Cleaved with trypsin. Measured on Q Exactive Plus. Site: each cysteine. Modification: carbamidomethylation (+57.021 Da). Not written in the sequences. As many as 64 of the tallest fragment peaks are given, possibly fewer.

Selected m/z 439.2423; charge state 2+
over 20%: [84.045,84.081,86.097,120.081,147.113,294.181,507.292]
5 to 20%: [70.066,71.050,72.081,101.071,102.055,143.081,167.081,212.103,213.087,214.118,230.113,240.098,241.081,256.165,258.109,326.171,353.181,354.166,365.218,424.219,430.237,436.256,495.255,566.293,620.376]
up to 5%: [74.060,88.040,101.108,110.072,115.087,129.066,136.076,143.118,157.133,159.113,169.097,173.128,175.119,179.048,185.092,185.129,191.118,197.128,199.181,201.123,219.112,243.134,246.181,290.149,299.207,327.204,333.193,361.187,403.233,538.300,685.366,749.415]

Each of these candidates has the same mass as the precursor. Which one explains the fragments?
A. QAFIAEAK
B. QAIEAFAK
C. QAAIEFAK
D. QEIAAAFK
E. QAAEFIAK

D, that is, QEIAAAFK. The b and y ions that match come to 2 for A, 4 for B, 3 for C, 8 for D and 2 for E.

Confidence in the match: 99%
What each peak is: imm. L/I (86.10) | y1 (147.11) | imm. F (120.08) | y2 (294.18) | imm. E-H2O (84.05) | y5 (507.29) | imm. K-NH3 (84.08) | b2-H2O (240.10) | y4 (436.26) | b5-H2O (495.26) | y3 (365.22) | b6-H2O (566.29) | precursor-H2O 2+ (430.24) | a1 (101.07) | internal AAA (214.12) | b3-NH3 (354.17) | b2-NH3 (241.08) | y6 (620.38) | b4-H2O (424.22) | a2 (230.11) | internal IAA (256.17) | b3-H2O (353.18) | b2 (258.11) | internal AA (143.08) | imm. E (102.06) | internal IAAA (327.20) | internal IA (185.13) | internal AF-CO (191.12) | internal IA-CO (157.13) | internal AAF (290.15) | internal AA-CO (115.09) | imm. K (101.11) | internal AAAF (361.19) | internal AF (219.11) | y7 (749.42) | internal EI (243.13)